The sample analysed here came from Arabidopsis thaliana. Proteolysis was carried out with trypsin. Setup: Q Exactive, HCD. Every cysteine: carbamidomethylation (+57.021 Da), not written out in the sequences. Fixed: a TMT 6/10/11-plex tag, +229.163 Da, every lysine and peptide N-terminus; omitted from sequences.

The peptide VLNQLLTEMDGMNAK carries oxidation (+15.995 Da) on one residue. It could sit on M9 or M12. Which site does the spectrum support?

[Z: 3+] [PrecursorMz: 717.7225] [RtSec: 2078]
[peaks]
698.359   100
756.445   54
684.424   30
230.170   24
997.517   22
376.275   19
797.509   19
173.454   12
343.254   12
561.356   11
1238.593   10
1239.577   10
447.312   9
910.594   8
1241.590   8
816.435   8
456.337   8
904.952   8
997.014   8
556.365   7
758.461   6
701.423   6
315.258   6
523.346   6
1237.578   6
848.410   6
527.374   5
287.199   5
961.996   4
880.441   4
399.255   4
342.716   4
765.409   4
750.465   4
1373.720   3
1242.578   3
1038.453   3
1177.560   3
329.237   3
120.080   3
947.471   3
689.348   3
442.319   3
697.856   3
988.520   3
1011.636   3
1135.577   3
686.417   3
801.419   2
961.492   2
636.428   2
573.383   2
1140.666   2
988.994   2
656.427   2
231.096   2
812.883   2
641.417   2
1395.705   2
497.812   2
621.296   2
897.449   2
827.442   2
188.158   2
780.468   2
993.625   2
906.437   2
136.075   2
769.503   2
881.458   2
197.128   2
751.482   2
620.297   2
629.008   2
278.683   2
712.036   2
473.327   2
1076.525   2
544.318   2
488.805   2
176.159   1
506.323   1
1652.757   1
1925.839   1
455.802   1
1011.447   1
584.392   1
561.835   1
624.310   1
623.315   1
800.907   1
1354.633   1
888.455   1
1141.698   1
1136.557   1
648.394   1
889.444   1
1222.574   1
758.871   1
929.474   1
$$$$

M12 is the site: VLNQLLTEMDGM[Oxidation]NAK. Agreement with y5 at 765.409 and y6 at 880.441 is found for M12 but not for M9.

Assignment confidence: secure
Marked peaks:
- y1, 376.275
- y2, 447.312
- y3, 561.356
- y5, 765.409
- y6, 880.441
- y9, 1241.590
- y9²⁺, 621.296
- y10, 1354.633
- b1, 329.237
- b2, 442.319
- b3, 556.365
- b4, 684.424
- b5, 797.509
- b6, 910.594
- b7, 1011.636
- b8, 1140.666
- y6-CH4SO, 816.435
- y8-CH4SO, 1076.525
- b5-NH3, 780.468
- b7-H2O, 993.625
- a4, 656.427
- parent-NH3³⁺, 712.036
- cleaved tag, 230.170